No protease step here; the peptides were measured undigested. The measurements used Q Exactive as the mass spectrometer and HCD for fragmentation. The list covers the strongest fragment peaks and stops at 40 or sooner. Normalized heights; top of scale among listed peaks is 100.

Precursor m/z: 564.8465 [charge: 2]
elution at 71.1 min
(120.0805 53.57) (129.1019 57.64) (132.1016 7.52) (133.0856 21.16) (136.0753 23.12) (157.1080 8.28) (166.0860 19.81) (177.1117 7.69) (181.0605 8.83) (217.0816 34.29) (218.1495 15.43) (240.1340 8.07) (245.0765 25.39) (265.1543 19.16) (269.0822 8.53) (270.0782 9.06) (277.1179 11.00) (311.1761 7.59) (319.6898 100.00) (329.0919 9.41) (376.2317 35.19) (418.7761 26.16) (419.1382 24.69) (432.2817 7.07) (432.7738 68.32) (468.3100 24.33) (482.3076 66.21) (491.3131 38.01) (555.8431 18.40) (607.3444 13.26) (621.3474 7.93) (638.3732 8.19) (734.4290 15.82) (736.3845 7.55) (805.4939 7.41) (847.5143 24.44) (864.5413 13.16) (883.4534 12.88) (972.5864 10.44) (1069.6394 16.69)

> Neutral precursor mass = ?
1127.678 Da, obtained as 2 × (m/z − 1.00728).

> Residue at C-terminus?
Phenylalanine, i.e. F.

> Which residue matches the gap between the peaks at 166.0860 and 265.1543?
The two peaks differ by 99.0683; this matches valine (V), residue mass 99.0684.

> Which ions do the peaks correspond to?
y1 (166.0860), y2 (265.1543), y8 (972.5864), b5 (638.3732), b5(2+) (319.6898), b6(2+) (376.2317), b7 (864.5413), b7(2+) (432.7738), b8(2+) (482.3076), b5-NH3 (621.3474), b5-NH3(2+) (311.1761), b6-NH3 (734.4290), b7-NH3 (847.5143), prec-H2O(2+) (555.8431), immonium F (120.0805)

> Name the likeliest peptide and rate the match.
RPRIDLIVF (99%)

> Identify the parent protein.
Centromere protein M (CENPM, Q9NSP4), residues 60 to 68.

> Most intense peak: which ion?
The ion b5(2+) accounts for m/z 319.6898: the first 5 residues (RPRID), charge 2+.